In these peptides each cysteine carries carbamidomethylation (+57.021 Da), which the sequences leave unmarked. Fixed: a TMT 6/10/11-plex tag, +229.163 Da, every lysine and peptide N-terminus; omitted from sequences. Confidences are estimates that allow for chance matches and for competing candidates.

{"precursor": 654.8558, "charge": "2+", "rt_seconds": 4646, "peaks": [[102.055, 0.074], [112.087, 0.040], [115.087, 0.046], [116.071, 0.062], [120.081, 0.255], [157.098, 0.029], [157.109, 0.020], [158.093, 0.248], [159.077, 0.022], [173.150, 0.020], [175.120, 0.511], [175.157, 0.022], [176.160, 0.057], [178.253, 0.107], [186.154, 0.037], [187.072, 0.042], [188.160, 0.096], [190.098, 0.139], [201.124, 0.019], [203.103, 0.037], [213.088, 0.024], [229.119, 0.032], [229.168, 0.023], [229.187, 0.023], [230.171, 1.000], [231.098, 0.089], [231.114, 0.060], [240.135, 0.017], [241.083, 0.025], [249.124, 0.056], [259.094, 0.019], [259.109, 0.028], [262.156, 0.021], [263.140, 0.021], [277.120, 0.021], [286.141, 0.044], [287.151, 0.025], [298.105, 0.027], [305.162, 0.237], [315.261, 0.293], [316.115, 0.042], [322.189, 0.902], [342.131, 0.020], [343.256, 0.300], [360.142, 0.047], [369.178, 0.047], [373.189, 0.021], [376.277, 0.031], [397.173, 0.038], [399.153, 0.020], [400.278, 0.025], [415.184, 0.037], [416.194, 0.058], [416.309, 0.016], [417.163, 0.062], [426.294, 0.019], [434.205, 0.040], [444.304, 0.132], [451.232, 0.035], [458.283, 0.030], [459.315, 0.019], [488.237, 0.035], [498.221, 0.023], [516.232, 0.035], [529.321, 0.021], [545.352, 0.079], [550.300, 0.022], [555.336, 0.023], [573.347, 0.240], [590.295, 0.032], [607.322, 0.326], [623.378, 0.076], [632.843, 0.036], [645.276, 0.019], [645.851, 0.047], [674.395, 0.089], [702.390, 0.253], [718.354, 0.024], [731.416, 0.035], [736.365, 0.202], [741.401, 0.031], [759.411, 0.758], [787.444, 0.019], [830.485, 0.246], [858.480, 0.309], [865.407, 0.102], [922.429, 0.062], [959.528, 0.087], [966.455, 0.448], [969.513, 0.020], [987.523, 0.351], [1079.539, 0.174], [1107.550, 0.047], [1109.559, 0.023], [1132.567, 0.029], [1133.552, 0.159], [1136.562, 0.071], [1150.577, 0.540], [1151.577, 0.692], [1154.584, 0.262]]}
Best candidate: ITEEGVEFR (confidence 99%)
Mods: only the fixed ones
Precursor mass error: +3.5 ppm
Matched intensity: 72%
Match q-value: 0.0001
Organism: Desulfitobacterium hafniense
Observed mass: 1307.697 Da
Peak annotations:
* 102.055 = immonium E
* 112.087 = immonium R-NH3
* 120.081 = immonium F
* 157.098 = internal GV
* 157.109 = y1-H2O
* 158.093 = y1-NH3
* 159.077 = internal EG-CO
* 175.120 = y1
* 187.072 = internal EG
* 201.124 = internal VE-CO
* 203.103 = internal TE-CO
* 213.088 = internal TE-H2O
* 229.119 = internal VE
* 230.171 = cleaved tag
* 231.098 = internal TE
* 241.083 = internal EE-H2O
* 249.124 = internal EF-CO
* 259.094 = internal EE
* 259.109 = internal EF-H2O
* 277.120 = internal EF
* 286.141 = internal EGV
* 298.105 = internal EEG-H2O
* 305.162 = y2-NH3
* 315.261 = a1
* 316.115 = internal EEG
* 322.189 = y2
* 342.131 = internal TEE-H2O
* 343.256 = b1
* 360.142 = internal TEE
* 415.184 = internal EEGV
* 416.309 = a2
* 417.163 = internal TEEG
* 426.294 = b2-H2O
* 434.205 = y3-NH3
* 444.304 = b2
* 451.232 = y3
* 545.352 = a3
* 550.300 = y4
* 555.336 = b3-H2O
* 573.347 = b3
* 590.295 = y5-NH3
* 607.322 = y5
* 645.851 = parent-H2O++
* 674.395 = a4
* 702.390 = b4
* 718.354 = y6-H2O
* 731.416 = a5
* 736.365 = y6
* 741.401 = b5-H2O
* 759.411 = b5
* 830.485 = a6
* 858.480 = b6
* 865.407 = y7
* 959.528 = a7
* 966.455 = y8
* 969.513 = b7-H2O
* 987.523 = b7

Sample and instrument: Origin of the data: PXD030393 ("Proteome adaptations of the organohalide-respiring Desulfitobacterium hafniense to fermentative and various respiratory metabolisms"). Origin (species): Desulfitobacterium hafniense DCB-2. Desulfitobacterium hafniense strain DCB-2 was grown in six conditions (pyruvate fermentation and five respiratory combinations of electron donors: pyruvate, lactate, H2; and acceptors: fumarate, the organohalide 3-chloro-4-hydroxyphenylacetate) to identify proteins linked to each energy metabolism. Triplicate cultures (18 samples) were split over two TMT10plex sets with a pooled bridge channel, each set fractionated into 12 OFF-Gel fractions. Sample conditions: strain: DCB-2; material: cells; extract: OFF-Gel peptide fraction; fraction: 01. Protein digestion was performed with trypsin. The measurements used Orbitrap Fusion Lumos as the mass spectrometer and HCD for fragmentation.